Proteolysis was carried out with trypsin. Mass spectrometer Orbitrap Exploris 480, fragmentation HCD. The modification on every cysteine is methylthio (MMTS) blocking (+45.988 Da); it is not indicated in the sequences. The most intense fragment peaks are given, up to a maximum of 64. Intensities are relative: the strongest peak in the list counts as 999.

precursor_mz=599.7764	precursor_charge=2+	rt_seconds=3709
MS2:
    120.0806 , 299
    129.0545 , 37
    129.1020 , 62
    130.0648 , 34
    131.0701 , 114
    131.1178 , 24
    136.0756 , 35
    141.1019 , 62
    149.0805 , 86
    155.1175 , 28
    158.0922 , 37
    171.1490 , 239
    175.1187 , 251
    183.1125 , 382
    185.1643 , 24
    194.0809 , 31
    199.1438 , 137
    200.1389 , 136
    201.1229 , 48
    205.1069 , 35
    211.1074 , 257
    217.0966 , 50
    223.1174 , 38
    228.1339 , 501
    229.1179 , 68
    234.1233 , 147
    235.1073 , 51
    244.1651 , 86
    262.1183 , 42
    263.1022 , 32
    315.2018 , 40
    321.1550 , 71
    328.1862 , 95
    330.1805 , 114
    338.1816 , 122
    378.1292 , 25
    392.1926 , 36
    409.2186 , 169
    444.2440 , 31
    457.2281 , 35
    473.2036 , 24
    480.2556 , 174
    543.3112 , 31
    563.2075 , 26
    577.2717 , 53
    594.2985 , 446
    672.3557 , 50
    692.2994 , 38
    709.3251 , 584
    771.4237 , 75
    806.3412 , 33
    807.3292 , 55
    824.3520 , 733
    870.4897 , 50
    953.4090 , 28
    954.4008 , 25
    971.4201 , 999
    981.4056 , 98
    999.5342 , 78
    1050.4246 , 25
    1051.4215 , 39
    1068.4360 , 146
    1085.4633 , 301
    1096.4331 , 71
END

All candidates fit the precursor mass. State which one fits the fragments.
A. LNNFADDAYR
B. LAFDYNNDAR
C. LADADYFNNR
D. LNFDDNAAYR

Answer: D (LNFDDNAAYR).

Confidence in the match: almost certain, 99%
Peak identities: immonium F (120.08), immonium Y (136.08), y1-NH3 (158.09), y1 (175.12), a2 (200.14), b2-NH3 (211.11), b2 (228.13), internal NF-CO (234.12), internal AY (235.11), internal NF (262.12), internal FD (263.10), y2-NH3 (321.16), y2 (338.18), internal FDD (378.13), y3-NH3 (392.19), y3 (409.22), b4-NH3 (473.20), y4 (480.26), y5-NH3 (577.27), y5 (594.30), y6-NH3 (692.30), y6 (709.33), y7-H2O (806.34), y7-NH3 (807.33), y7 (824.35), y8-H2O (953.41), y8-NH3 (954.40), y8 (971.42), y9-NH3 (1068.44), y9 (1085.46)
Another precursor seems to contribute: VVEVVEVEAPK, charge 2, m/z 599.34; its peaks: b2 (199.14), y2 (244.17), y3 (315.20), b3 (328.19), y4 (444.24), y5 (543.31), y6 (672.36), y7 (771.42), y8 (870.49), y9 (999.53)